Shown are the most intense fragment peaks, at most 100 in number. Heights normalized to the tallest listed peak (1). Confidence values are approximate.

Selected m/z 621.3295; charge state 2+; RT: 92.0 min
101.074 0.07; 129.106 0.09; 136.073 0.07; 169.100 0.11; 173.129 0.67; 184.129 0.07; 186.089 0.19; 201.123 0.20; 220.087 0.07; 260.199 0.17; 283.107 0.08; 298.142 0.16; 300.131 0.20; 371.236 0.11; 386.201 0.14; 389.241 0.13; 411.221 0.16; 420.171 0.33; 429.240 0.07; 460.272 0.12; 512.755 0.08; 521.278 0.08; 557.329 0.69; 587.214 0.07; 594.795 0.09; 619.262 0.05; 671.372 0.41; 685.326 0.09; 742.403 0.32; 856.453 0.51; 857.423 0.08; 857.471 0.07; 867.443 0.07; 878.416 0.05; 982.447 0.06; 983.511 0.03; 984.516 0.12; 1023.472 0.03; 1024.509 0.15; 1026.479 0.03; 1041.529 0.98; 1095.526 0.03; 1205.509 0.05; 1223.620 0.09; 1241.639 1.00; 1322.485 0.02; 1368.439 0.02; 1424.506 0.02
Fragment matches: 260.199 (y2); 389.241 (y3); 460.272 (y4); 557.329 (y5); 671.372 (y6); 742.403 (y7); 856.453 (y8); 984.516 (y9); 1041.529 (y10); 521.278 (y10²⁺); 201.123 (b2); 386.201 (b4); 685.326 (b7); 982.447 (b10); 1095.526 (b11); 371.236 (y3-H2O); 1024.509 (y10-NH3); 512.755 (y10-NH3²⁺); 173.129 (a2); 186.089 (GQ internal); 298.142 (PAE internal); 300.131 (GQN internal); 411.221 (PAEL internal)
Likeliest peptide: SIGQNANPAELK 0.99
Modifications: none
Molecular formula: C52H88N16O19
Theoretical neutral mass: 1240.6412 Da
Intensity explained: 68%
Residues whose order the peaks leave open: S1-I2

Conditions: Proteolytic enzyme: trypsin. The instrument was TripleTOF 5600.